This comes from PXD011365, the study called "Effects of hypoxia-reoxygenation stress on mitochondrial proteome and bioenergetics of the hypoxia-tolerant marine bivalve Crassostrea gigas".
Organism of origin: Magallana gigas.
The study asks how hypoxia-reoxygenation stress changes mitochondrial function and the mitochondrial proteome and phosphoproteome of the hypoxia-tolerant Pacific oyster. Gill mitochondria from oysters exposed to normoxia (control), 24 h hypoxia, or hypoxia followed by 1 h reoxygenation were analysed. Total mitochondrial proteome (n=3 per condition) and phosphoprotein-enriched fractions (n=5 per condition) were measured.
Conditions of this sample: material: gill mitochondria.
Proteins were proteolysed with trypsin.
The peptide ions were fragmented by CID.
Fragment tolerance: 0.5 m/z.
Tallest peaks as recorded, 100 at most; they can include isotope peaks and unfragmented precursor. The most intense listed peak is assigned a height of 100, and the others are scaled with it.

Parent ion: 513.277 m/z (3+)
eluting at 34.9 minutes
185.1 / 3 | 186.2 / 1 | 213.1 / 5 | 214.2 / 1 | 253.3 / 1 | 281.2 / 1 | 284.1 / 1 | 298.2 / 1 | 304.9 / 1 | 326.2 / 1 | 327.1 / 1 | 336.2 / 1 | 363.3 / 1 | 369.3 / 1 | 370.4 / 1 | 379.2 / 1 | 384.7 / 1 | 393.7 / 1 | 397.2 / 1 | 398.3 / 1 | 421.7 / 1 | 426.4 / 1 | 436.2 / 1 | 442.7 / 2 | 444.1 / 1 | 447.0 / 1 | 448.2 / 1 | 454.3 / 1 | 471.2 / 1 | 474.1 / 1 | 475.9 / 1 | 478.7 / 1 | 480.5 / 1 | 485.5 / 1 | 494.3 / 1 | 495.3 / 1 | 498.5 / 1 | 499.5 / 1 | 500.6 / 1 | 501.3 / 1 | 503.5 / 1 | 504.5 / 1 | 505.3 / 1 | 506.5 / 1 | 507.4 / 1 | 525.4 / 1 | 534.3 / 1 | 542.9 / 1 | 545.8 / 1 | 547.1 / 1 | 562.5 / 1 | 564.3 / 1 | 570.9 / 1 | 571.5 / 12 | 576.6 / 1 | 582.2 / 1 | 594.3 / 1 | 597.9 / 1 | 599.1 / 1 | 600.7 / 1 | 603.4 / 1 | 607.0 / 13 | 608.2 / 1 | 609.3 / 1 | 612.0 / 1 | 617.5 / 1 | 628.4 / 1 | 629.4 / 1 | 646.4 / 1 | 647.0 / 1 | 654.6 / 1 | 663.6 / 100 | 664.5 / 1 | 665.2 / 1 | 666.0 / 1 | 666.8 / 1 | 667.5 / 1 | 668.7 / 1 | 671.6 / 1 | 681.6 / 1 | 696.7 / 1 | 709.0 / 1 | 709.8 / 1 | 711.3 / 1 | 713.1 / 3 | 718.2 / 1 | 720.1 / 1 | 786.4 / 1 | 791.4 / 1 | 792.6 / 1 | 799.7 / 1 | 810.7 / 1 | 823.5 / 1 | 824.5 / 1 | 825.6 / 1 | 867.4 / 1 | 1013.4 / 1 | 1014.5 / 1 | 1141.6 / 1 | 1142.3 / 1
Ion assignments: 571.5 y(11)++, 607.0 y(12)++ +A, 663.6 y(13)++ +L, 713.1 y(14)++ +V, 213.1 b(2) +IV, 185.1 a(2)
Best candidate: IVLAGAGGIDHQQMK (0.90)
Modifications: none
Molecular formula: C66H112N20O20S
Calculated monoisotopic mass: 1536.8082 Da
Explained intensity: 87%
Bonds covered: 4 of 14
Neutral mass: 1536.809 Da